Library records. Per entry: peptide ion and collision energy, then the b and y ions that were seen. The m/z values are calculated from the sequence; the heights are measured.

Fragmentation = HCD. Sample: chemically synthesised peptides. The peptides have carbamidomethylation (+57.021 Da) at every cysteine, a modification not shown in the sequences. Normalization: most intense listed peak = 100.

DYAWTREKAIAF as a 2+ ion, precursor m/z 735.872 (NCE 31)
166.086 ... 25 (y(1))
237.123 ... 44 (y(2))
279.098 ... 100 (b(2))
350.135 ... 51 (b(3))
350.207 ... 6 (y(3))
421.245 ... 3 (y(4))
525.754 ... 7 (b(8)(2+))
536.214 ... 7 (b(4))
549.340 ... 5 (y(5))
561.272 ... 71 (b(9)(2+))
617.814 ... 42 (b(10)(2+))
637.262 ... 3 (b(5))
653.333 ... 14 (b(11)(2+))
678.359 ... 20 (y(11)(2+))
793.363 ... 8 (b(6))
834.483 ... 6 (y(7))
922.405 ... 10 (b(7))
935.531 ... 18 (y(8))
1050.500 ... 24 (b(8))
1121.537 ... 37 (b(9))
1192.647 ... 17 (y(10))
1234.621 ... 16 (b(10))

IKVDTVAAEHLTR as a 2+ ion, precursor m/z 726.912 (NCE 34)
175.119 ... 14 (y(1))
242.186 ... 33 (b(2))
276.167 ... 6 (y(2))
341.255 ... 20 (b(3))
389.251 ... 6 (y(3))
399.217 ... 2 (y(7)(2+))
456.282 ... 6 (b(4))
499.275 ... 4 (y(9)(2+))
526.310 ... 28 (y(4))
556.788 ... 6 (y(10)(2+))
557.329 ... 4 (b(5))
606.323 ... 10 (y(11)(2+))
639.856 ... 2 (b(12)(2+))
655.352 ... 22 (y(5))
670.370 ... 30 (y(12)(2+))
726.389 ... 65 (y(6))
797.426 ... 74 (y(7))
896.495 ... 33 (y(8))
997.543 ... 44 (y(9))
1064.573 ... 2 (b(10))
1112.569 ... 77 (y(10))
1211.638 ... 100 (y(11))
1339.733 ... 2 (y(12))

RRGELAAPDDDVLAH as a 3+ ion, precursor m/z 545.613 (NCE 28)
156.077 ... 100 (y(1))
227.114 ... 31 (y(2))
250.140 ... 4 (b(4)(2+))
306.682 ... 2 (b(5)(2+))
340.198 ... 6 (y(3))
342.201 ... 4 (b(6)(2+))
377.720 ... 12 (b(7)(2+))
426.246 ... 1 (b(8)(2+))
439.266 ... 5 (y(4))
441.204 ... 11 (y(8)(2+))
476.722 ... 2 (y(9)(2+))
483.759 ... 20 (b(9)(2+))
541.273 ... 19 (b(10)(2+))
554.293 ... 3 (y(5))
598.786 ... 56 (b(11)(2+))
648.321 ... 29 (b(12)(2+))
669.320 ... 2 (y(6))
704.863 ... 40 (b(13)(2+))
740.381 ... 74 (b(14)(2+))
754.432 ... 2 (b(7))
881.400 ... 4 (y(8))

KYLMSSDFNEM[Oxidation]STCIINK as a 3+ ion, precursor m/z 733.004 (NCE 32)
147.113 ... 30 (y(1))
244.166 ... 3 (y(4)(2+))
261.156 ... 100 (y(2))
292.166 ... 10 (b(2))
324.181 ... 3 (y(5)(2+))
374.240 ... 53 (y(3))
405.250 ... 15 (b(3))
487.324 ... 23 (y(4))
491.738 ... 3 (y(8)(2+))
536.290 ... 29 (b(4))
608.271 ... 14 (b(10)(2+))
623.322 ... 10 (b(5))
647.354 ... 35 (y(5))
710.354 ... 10 (b(6))
748.402 ... 30 (y(6))
825.381 ... 51 (b(7))
835.434 ... 84 (y(7))
972.450 ... 33 (b(8))
982.470 ... 24 (y(8))
1086.492 ... 30 (b(9))
1111.512 ... 6 (y(9))
1215.535 ... 13 (b(10))

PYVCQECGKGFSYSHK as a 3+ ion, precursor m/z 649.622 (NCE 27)
147.113 ... 13 (y(1))
261.123 ... 38 (b(2))
284.172 ... 6 (y(2))
360.192 ... 6 (b(3))
413.198 ... 2 (y(7)(2+))
477.246 ... 2 (y(8)(2+))
505.756 ... 4 (y(9)(2+))
520.222 ... 3 (b(4))
534.267 ... 3 (y(4))
585.772 ... 3 (y(10)(2+))
590.250 ... 3 (b(10)(2+))
621.299 ... 8 (y(5))
650.293 ... 100 (y(11)(2+))
714.322 ... 9 (y(12)(2+))
777.324 ... 3 (b(6))
794.338 ... 46 (y(13)(2+))
825.389 ... 14 (y(7))
843.872 ... 81 (y(14)(2+))
900.877 ... 6 (b(15)(2+))
925.403 ... 46 (y(15)(2+))
1010.505 ... 4 (y(9))
1170.536 ... 3 (y(10))

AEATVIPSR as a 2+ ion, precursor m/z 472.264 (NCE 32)
175.119 ... 36 (y(1))
201.087 ... 79 (b(2))
236.648 ... 2 (y(4)(2+))
262.151 ... 2 (y(2))
272.124 ... 15 (b(3))
359.204 ... 72 (y(3))
373.172 ... 6 (b(4))
472.288 ... 100 (y(4))
571.356 ... 47 (y(5))
672.404 ... 47 (y(6))
743.441 ... 76 (y(7))
872.484 ... 2 (y(8))

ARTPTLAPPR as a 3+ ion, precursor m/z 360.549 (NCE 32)
175.119 ... 53 (y(1))
185.116 ... 18 (y(3)(2+))
220.634 ... 2 (y(4)(2+))
228.146 ... 11 (b(2))
264.150 ... 2 (b(5)(2+))
272.172 ... 36 (y(2))
329.193 ... 25 (b(3))
369.224 ... 100 (y(3))
440.262 ... 56 (y(4))
527.294 ... 50 (b(5))
553.346 ... 19 (y(5))
640.378 ... 29 (b(6))
654.393 ... 1 (y(6))
711.415 ... 2 (b(7))

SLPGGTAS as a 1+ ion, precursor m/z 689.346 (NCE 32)
177.087 ... 1 (y(2))
201.123 ... 1 (b(2))
335.156 ... 1 (y(4))
392.178 ... 2 (y(5))
489.230 ... 100 (y(6))

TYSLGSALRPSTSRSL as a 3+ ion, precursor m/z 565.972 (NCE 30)
132.102 ... 2 (y(1))
265.118 ... 14 (b(2))
352.150 ... 5 (b(3))
508.796 ... 2 (y(9)(2+))
544.315 ... 2 (y(10)(2+))
587.831 ... 6 (y(11)(2+))
616.341 ... 40 (y(12)(2+))
672.883 ... 19 (y(13)(2+))
716.399 ... 100 (y(14)(2+))
747.400 ... 3 (y(7))
797.931 ... 4 (y(15)(2+))